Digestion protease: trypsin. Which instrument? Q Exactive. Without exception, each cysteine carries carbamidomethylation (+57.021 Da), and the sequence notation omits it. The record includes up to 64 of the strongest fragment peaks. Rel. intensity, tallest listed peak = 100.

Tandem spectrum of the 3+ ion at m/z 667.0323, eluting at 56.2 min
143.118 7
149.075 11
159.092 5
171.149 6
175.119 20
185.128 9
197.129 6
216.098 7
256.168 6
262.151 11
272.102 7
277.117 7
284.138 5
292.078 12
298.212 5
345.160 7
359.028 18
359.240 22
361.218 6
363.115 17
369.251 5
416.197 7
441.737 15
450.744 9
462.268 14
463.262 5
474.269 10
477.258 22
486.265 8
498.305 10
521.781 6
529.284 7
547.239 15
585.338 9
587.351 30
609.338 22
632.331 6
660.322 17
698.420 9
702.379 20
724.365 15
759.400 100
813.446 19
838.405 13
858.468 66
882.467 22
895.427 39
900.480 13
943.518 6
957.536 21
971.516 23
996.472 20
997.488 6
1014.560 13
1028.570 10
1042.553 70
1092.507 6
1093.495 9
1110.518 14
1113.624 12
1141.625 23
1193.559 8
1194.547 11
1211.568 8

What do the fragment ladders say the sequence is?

Neutral precursor mass: 1998.075 Da, from m/z 667.0323 at charge 3+.

We read the y series from the C-terminus, starting from water plus a proton (19.018):
y1 175.119: +156.101 = R
y3 359.240: +184.121 = perhaps A + L/I (order unknown)
y4 474.269: +115.029 = D
y5 587.351: +113.082 = L/I
y6 702.379: +115.028 = D
y7 759.400: +57.021 = G
y8 858.468: +99.068 = V
y9 957.536: +99.068 = V
y10 1028.570: +71.034 = A
Last y ion to MH+: 970.51 = a gap that this step does not resolve

From a start of one proton (1.007), the b ions read from the N-terminal end:
b(n) 498.305: +497.298 = a gap that this step does not resolve
b(n) 585.338: +87.033 = S
b(n) 698.420: +113.082 = L/I
b(n) 813.446: +115.026 = D
b(n) 900.480: +87.034 = S
b(n) 971.516: +71.036 = A
b(n) 1042.553: +71.037 = A
b(n) 1141.625: +99.072 = V

That gives <gap 497.298>SLDSAAVVGDLD<gap 184.121>R; these steps do not settle the rest. L is written for L/I.

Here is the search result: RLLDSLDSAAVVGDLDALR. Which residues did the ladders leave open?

497.298: RLLD, 497.296 by calculation
184.121: AL, 184.121 by calculation
The whole peptide comes to 1998.075 Da, against 1998.075 measured.

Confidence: very strong
Fragment matches: {"175.119": "y(1)", "359.240": "y(3)", "474.269": "y(4)", "587.351": "y(5)", "702.379": "y(6)", "759.400": "y(7)", "858.468": "y(8)", "957.536": "y(9)", "1028.570": "y(10)", "498.305": "b(4)", "585.338": "b(5)", "698.420": "b(6)", "813.446": "b(7)", "900.480": "b(8)", "450.744": "b(8)++", "971.516": "b(9)", "486.265": "b(9)++", "1042.553": "b(10)", "521.781": "b(10)++", "1141.625": "b(11)", "882.467": "b(8)-H2O", "441.737": "b(8)-H2O++", "477.258": "b(9)-H2O++", "943.518": "a(9)", "1014.560": "a(10)", "1113.624": "a(11)", "185.128": "internal AL", "256.168": "internal VVG"}